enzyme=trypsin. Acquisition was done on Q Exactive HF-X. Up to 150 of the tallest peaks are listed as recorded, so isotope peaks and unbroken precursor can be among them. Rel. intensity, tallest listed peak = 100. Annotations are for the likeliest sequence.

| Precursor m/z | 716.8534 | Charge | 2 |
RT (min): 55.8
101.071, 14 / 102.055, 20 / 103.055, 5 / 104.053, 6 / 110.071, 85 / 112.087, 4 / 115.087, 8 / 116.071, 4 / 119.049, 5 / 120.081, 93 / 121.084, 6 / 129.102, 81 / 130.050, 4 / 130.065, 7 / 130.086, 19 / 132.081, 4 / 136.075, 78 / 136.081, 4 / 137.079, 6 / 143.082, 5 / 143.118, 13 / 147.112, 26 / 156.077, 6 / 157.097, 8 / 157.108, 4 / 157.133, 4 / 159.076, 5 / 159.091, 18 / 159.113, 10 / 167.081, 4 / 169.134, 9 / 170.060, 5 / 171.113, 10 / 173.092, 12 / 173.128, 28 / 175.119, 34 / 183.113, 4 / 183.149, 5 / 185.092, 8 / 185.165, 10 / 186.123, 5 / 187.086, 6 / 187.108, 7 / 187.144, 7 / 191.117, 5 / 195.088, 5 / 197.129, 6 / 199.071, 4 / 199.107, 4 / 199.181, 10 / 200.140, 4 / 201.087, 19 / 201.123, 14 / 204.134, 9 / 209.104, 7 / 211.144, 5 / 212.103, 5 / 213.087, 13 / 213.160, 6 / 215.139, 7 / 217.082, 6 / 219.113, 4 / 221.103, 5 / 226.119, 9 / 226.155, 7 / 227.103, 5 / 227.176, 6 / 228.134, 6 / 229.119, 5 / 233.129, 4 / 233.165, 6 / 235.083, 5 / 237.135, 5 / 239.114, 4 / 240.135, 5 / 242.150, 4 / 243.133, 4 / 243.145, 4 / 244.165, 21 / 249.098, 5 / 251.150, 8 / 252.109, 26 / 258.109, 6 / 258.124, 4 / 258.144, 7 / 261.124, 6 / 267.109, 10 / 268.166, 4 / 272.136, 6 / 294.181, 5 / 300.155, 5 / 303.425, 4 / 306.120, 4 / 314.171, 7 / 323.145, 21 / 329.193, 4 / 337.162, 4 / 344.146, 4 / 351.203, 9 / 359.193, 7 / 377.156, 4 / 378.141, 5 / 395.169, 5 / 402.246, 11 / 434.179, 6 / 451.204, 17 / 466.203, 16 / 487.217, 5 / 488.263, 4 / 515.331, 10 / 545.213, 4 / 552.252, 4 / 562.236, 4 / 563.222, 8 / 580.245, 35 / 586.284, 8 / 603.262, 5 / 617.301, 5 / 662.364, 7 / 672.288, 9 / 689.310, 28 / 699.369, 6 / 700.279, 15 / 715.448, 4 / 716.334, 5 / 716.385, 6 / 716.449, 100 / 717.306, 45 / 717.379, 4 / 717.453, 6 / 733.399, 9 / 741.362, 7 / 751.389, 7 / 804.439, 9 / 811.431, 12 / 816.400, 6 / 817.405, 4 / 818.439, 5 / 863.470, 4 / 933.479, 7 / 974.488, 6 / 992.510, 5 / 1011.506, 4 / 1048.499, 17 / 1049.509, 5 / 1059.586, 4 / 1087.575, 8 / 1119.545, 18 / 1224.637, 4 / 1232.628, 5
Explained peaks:
imm(E) 102.055
imm(R-17) 112.087
y1-18 157.108
imm(W) 159.091
a2 173.092
y1 175.119
b2 201.087
b3 314.171
y5 662.364
y6 733.399
y7 804.439
y8 933.479
y9 1048.499
y9 13C 1049.509
y10 1119.545
y11 1232.628
Best hit: AELADQ(+0.98)AASWLTR, 0.90
Molecular formula: C62H97N17O22
Calculated mass: 1431.6994 Da
Intensity explained: 12%
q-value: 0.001
Measured neutral mass: 1431.692 Da
Order not fixed by the main ion series: A1-E2, S9-T12